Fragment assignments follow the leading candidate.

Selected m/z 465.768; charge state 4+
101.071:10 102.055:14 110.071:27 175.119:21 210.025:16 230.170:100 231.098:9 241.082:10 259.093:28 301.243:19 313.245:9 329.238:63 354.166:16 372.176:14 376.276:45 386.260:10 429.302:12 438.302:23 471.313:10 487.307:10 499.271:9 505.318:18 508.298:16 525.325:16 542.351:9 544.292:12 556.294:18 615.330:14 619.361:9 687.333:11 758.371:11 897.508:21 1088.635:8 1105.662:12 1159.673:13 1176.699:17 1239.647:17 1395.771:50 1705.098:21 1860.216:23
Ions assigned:
ion	m/z
y1 +K(+229.16)	376.28
y2 +E	505.32
y3 +N	619.36
y5 +K(+229.16)E	1105.66
y6 +A	1176.70
b2 +EE	259.09
b3 +I	372.18
b5 +LA	556.29
y2-H2O	487.31
y5-NH3	1088.64
y6-NH3	1159.67
b2-H2O	241.08
b3-H2O	354.17
a1	102.06
a2	231.10
immonium Q	101.07
cleaved tag	230.17
Rank 1: EEILAQAK(+229.16)ENEK(+229.16)
Estimated confidence: very high
Also possible: none found
Modified residues: a TMT 6/10/11-plex tag on K8 and a TMT 6/10/11-plex tag on K12
Chemical formula: C75[13C]8H140N18[15N]2O27
Calculated mass: 1859.0406 Da
Cleavages seen: 8 of 11
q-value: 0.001
Species: Homo sapiens
Neutral mass: 1859.043 Da
Residues the ladder does not order: L4-A5, K8-E9

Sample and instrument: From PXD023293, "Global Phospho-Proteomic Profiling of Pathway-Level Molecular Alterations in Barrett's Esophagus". Sample source (organism): Homo sapiens. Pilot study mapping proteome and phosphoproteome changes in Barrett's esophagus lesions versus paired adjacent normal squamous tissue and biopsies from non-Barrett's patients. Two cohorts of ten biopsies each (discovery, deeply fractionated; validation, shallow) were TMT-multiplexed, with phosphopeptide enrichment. Conditions of this sample: material: esophageal biopsy; multiplexed: Barrett's esophagus, paired adjacent normal and non-Barrett's control biopsies. Protease used: trypsin. Instrument used: Q Exactive HF-X. Fragment peaks have been charge-reduced to 1+ wherever their charge could be determined.